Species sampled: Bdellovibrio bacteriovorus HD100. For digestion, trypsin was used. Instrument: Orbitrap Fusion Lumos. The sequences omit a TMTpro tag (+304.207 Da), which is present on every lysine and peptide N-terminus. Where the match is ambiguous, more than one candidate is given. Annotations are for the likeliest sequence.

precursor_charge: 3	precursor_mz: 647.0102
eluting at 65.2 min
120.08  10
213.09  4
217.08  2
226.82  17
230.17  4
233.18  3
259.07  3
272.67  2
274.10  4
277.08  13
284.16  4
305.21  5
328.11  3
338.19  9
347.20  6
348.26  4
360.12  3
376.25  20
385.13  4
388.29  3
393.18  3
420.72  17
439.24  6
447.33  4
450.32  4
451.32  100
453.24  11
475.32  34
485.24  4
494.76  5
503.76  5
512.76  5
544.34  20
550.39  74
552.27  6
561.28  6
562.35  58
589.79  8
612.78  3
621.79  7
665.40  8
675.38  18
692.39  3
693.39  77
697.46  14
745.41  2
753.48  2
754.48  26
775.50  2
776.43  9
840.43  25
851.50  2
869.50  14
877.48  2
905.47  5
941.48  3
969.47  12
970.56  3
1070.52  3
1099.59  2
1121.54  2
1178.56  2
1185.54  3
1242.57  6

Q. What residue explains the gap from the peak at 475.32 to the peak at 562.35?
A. The interval measures 87.03 and matches serine (S), residue mass 87.03.

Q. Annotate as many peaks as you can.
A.
ion	m/z
y1+ +K	451.32
y2+ +V	550.39
y3+ +F	697.46
y4+ +G	754.48
y5+ +D	869.50
y6+ +T	970.56
y7+ +E	1099.59
b1+ +A	376.25
b2+ +V	475.32
b3+ +S	562.35
b4+ +M	693.39
b5+ +M[Oxidation]	840.43
b6+ +E	969.47
b7+ +T	1070.52
b8+ +D	1185.54
b9+ +G	1242.57
y5-H2O+	851.50
b3-H2O+	544.34
b4-H2O+	675.38
b5-CH4SO+	776.43
b6-CH4SO+	905.47
b8-CH4SO+	1121.54
b9-CH4SO+	1178.56
a1+	348.26
a2+	447.33
a4+	665.40
a6+	941.48
TD internal	217.08
M[Oxidation]E-H2O internal	259.07
TDG internal	274.10
M[Oxidation]E internal	277.08
F immonium	120.08
whole tag	305.21

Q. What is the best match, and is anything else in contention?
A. AVSMM[Oxidation]ETDGFVK
ID confidence: 99%

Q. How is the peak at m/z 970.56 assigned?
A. m/z 970.56 is assigned as y6+, that is, the last 6 residues (TDGFVK), charge 1+.

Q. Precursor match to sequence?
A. 0.0 ppm, based on a calculated m/z of 647.0102.